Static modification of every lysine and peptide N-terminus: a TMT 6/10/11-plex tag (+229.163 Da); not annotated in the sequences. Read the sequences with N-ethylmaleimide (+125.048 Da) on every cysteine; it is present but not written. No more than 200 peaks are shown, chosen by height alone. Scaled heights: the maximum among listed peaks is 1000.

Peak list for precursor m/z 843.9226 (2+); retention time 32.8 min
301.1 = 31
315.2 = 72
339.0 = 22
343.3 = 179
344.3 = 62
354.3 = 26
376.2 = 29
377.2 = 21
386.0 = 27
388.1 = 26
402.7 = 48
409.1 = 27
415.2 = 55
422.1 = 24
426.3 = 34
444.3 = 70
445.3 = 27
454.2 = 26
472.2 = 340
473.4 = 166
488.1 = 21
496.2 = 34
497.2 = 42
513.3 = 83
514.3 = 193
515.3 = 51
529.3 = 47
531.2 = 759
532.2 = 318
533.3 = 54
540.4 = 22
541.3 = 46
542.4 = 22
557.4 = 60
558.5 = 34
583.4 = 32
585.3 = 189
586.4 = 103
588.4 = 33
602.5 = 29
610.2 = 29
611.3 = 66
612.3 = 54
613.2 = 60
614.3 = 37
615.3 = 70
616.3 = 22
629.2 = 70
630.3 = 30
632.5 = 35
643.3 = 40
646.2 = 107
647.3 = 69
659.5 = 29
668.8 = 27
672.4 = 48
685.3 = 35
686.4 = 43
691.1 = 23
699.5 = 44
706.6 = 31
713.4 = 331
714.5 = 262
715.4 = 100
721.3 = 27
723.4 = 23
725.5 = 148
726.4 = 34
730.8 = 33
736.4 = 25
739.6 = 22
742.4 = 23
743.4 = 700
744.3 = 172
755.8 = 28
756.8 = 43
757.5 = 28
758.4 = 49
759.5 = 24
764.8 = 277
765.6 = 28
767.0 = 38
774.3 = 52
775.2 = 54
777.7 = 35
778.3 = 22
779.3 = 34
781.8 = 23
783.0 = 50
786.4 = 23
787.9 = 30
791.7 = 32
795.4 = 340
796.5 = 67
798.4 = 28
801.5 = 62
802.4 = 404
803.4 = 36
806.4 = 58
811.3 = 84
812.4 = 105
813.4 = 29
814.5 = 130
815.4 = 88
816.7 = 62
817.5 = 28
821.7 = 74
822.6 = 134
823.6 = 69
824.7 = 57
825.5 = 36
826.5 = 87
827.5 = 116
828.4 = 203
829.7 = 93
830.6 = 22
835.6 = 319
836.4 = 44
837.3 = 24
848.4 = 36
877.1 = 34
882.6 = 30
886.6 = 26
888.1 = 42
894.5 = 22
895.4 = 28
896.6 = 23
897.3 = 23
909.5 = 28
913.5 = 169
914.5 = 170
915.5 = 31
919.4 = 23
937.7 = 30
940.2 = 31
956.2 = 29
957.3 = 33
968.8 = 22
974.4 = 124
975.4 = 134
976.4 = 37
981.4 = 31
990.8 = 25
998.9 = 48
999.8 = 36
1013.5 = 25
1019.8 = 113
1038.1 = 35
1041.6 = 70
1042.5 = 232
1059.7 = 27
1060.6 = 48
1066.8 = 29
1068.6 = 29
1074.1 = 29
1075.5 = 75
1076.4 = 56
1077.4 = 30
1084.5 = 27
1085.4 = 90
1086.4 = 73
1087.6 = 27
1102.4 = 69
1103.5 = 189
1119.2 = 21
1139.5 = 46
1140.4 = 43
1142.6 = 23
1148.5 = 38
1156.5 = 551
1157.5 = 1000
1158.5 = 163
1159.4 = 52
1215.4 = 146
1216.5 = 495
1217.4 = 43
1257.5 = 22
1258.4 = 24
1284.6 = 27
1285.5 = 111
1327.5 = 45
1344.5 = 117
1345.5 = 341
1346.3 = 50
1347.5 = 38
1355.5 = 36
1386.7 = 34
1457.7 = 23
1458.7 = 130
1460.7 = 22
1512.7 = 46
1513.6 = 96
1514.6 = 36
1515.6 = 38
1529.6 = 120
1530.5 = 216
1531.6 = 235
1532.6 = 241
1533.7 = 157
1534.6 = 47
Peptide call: LELQEAQDQCR (near certain)
Error: +3.6 ppm
Intensity explained: 25%
Fragment annotation:
- y3+, 531.2
- y4+, 646.2
- y5+, 774.3
- y7+, 974.4
- y8+, 1102.4
- y9+, 1215.4
- y10+, 1344.5
- b1+, 343.3
- b2+, 472.2
- b3+, 585.3
- b4+, 713.4
- b6+, 913.5
- b7+, 1041.6
- b8+, 1156.5
- b9+, 1284.6
- b10+, 1512.7
- y4-NH3+, 629.2
- y8-NH3+, 1085.4
- y10-NH3+, 1327.5
- b2-H2O+, 454.2
- b6-H2O+, 895.4
- b8-NH3+, 1139.5
- a1+, 315.2
- a2+, 444.3
- a3+, 557.4
- a5+, 814.5
- y3+ M+1, 532.2
- y4-NH3+ M+1, 630.3
- y8-NH3+ M+1, 1086.4

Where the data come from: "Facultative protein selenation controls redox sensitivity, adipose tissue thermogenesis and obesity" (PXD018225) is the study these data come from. Biological source: Mus musculus. The digest was prepared with trypsin. Spectra were acquired by CID fragmentation; the instrument was LTQ Orbitrap Velos. Low-resolution MS/MS; allow 0.5 m/z on fragment masses.